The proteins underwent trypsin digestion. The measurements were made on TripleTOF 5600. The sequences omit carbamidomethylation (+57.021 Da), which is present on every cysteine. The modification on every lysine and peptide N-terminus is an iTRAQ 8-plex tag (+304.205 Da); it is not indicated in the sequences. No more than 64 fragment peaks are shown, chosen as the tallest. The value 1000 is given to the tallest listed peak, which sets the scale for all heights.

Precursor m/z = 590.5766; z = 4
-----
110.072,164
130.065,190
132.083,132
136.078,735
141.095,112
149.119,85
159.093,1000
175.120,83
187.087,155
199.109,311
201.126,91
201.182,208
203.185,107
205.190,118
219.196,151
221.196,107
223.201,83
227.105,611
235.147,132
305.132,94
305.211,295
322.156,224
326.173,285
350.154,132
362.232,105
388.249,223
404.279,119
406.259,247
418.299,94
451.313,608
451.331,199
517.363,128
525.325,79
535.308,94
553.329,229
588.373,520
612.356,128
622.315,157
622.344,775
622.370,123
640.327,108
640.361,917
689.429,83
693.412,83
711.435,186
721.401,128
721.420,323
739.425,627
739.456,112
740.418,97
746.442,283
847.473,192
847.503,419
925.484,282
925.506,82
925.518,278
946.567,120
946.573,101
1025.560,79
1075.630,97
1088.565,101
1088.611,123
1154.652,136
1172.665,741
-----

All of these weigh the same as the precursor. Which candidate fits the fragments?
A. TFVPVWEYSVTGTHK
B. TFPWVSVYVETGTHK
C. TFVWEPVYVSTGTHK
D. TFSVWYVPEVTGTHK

D (TFSVWYVPEVTGTHK).

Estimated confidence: 0.99
Peak labels: 451.313 [y1], 588.373 [y2], 689.429 [y3], 746.442 [y4], 847.503 [y5], 946.567 [y6], 1172.665 [y8], 406.259 [b1], 553.329 [b2], 640.361 [b3], 739.425 [b4], 925.506 [b5], 1088.565 [b6], 1154.652 [y8-H2O], 535.308 [b2-H2O], 622.344 [b3-H2O], 721.420 [b4-H2O], 525.325 [a2], 612.356 [a3], 711.435 [a4], 326.173 [int(VPE)], 110.072 [imm(H)], 136.078 [imm(Y)], 159.093 [imm(W)], 305.211 [tag ion]